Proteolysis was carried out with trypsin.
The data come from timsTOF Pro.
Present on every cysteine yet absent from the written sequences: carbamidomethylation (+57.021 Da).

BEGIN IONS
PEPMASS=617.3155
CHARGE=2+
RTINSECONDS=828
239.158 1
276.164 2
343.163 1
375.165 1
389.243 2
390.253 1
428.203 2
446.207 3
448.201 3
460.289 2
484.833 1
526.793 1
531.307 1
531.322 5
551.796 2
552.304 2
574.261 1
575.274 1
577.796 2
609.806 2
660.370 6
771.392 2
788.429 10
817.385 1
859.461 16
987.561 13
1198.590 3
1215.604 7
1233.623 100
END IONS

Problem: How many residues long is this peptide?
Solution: It has 11 residues.

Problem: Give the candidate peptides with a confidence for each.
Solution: MDKAQEAALTR (confident, 99%)

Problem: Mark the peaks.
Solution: 276.164 = y2; 375.165 = b3; 428.203 = b4-H2O; 446.207 = b4; 460.289 = y4; 531.322 = y5; 551.796 = y10++; 574.261 = b5; 660.370 = y6; 771.392 = y7-NH3; 788.429 = y7; 859.461 = y8; 987.561 = y9; 1233.623 = p

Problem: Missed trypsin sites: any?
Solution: The peptide has 1, after K3.